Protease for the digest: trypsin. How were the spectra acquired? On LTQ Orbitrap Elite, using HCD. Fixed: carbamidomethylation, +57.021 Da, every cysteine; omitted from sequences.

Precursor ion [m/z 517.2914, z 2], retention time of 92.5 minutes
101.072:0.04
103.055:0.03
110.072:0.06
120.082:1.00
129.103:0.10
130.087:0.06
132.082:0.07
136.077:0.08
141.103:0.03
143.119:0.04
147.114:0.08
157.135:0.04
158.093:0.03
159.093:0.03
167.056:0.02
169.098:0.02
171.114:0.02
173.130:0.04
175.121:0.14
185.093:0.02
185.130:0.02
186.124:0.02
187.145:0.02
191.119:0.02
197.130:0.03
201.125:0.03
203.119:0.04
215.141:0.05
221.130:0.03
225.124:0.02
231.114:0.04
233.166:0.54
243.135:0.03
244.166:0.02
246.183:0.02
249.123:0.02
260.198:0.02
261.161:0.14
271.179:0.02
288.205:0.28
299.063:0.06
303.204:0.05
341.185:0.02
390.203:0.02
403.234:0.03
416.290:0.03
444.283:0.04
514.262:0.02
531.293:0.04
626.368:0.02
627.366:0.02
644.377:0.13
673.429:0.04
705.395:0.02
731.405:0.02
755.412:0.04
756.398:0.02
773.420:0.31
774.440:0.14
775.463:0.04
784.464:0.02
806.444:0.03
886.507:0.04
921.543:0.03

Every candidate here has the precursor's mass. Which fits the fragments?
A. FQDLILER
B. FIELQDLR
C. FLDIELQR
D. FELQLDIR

B - FIELQDLR. b and y ion matches: 2 for A, 9 for B, 5 for C and 6 for D.

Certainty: near certain, 99%
Marked peaks:
101.072: imm(Q)
120.082: imm(F)
158.093: y1-NH3+
175.121: y1+
215.141: internal IE-CO
225.124: internal IE-H2O
233.166: a2+
243.135: internal IE
261.161: b2+
271.179: y2-NH3+
288.205: y2+
390.203: b3+
403.234: y3+
514.262: y4-NH3+
531.293: y4+
626.368: y5-H2O+
644.377: y5+
755.412: y6-H2O+
756.398: y6-NH3+
773.420: y6+
886.507: y7+